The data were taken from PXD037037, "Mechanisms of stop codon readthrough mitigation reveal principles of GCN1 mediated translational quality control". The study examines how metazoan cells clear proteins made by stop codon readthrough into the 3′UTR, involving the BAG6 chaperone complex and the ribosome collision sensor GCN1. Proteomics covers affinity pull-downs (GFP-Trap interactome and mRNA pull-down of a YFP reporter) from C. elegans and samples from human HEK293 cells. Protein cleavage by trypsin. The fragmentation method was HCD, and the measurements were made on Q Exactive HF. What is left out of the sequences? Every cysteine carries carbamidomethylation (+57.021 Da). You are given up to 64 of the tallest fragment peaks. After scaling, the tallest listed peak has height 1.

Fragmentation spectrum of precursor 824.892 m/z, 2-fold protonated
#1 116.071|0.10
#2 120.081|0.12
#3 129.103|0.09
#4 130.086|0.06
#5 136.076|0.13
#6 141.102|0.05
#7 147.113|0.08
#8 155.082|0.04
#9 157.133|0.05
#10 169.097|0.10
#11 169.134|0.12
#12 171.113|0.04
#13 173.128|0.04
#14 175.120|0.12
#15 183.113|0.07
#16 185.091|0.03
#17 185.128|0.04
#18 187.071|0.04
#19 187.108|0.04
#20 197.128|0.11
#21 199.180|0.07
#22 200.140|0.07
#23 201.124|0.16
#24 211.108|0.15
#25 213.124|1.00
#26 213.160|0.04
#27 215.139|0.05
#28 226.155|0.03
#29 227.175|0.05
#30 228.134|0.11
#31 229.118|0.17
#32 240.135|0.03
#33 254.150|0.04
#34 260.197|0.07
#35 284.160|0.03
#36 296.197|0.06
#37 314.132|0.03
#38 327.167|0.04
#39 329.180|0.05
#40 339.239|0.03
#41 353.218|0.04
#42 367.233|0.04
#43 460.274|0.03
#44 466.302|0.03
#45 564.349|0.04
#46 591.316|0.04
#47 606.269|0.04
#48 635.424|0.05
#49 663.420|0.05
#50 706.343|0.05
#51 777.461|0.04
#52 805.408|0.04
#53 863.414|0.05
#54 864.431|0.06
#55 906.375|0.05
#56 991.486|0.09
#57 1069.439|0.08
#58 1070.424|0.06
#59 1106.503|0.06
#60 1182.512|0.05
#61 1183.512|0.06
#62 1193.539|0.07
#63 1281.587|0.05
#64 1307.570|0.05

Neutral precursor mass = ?
1647.769 Da [(m/z − 1.00728) × 2].

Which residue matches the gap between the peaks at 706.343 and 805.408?
A residue mass of 99.068, that of valine (V), matches the observed gap of 99.065.

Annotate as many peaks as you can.
147.113: y1
260.197: y2
460.274: y4
591.316: y5
706.343: y6
805.408: y7
991.486: y9
1106.503: y10
1193.539: y11
1307.570: y12
229.118: b2
129.103: y1-H2O
130.086: y1-NH3
211.108: b2-H2O
201.124: a2

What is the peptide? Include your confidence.
1. IDLNSDGEVDMAEIK (confidence 99%)

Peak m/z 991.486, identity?
m/z 991.486: y9, the last 9 residues (GEVDMAEIK), charge 1+.

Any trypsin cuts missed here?
None present.

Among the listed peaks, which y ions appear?
y1, y2, y4, y5, y6, y7, y9, y10, y11 and y12.